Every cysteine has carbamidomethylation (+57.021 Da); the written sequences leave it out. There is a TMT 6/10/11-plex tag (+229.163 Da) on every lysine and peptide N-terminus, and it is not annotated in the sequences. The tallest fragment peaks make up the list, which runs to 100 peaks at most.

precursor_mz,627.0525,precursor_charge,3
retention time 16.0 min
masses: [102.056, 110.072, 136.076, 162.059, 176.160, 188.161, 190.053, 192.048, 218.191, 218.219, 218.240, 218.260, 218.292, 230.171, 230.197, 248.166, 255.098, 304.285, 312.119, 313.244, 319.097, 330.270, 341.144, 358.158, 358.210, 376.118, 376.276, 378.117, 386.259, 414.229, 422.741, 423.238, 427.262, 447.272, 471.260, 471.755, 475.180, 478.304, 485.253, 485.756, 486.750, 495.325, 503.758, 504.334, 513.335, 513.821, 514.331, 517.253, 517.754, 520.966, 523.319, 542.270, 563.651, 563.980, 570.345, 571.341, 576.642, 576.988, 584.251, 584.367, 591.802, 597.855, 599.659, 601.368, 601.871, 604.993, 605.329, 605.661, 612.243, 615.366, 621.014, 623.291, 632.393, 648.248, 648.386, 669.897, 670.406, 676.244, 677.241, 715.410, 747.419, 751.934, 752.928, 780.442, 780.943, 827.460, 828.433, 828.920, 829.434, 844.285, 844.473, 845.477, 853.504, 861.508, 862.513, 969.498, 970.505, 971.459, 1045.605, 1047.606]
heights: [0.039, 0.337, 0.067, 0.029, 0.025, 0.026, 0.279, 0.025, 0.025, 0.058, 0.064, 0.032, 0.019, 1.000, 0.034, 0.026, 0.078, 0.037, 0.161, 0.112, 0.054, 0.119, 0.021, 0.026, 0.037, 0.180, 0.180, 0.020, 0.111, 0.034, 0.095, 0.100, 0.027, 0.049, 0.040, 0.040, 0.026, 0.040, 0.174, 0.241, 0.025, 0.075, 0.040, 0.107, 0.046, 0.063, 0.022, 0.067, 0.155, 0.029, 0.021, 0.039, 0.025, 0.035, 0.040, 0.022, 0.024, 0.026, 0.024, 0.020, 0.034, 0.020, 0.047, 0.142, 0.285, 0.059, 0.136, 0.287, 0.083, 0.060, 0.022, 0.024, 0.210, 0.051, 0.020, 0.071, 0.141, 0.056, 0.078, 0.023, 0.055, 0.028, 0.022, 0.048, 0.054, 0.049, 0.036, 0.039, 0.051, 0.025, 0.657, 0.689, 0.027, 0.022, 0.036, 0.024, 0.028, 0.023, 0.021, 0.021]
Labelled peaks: 376.276 y1 +K, 513.335 y2 +H, 584.367 y3 +A, 853.504 y6 +PAT, 427.262 y6^2+, 478.304 b5^2+, 513.821 b6^2+ +A, 597.855 b8^2+ +PA, 648.386 b9^2+ +T, 495.325 y2-H2O, 102.056 Imm-E, 110.072 Imm-H, 230.171 intact tag
Rank 1: AKPAEAPATAHK (confidence 90%)
Mods: only the fixed ones
Intensity explained: 22%
Bond coverage: 6 of 11
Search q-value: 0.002
Protein match: Dihydrolipoyllysine-residue succinyltransferase component of 2-oxoglutarate dehydrogenase complex, mitochondrial (Dlst, A0ABK0M337)
Residues: 179-190
Precursor neutral mass: 1878.136 Da
Order taken from the database: A1-E5, P7-A8

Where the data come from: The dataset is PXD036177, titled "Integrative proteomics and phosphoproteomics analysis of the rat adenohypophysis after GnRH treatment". The sample comes from Rattus norvegicus. Sample details: material: adenohypophysis; multiplexed conditions: negative control and GnRH (gonadorelin) treated. Digestion of the proteins employed trypsin. The peptide ions were fragmented by HCD; the mass spectrometer was Q Exactive HF.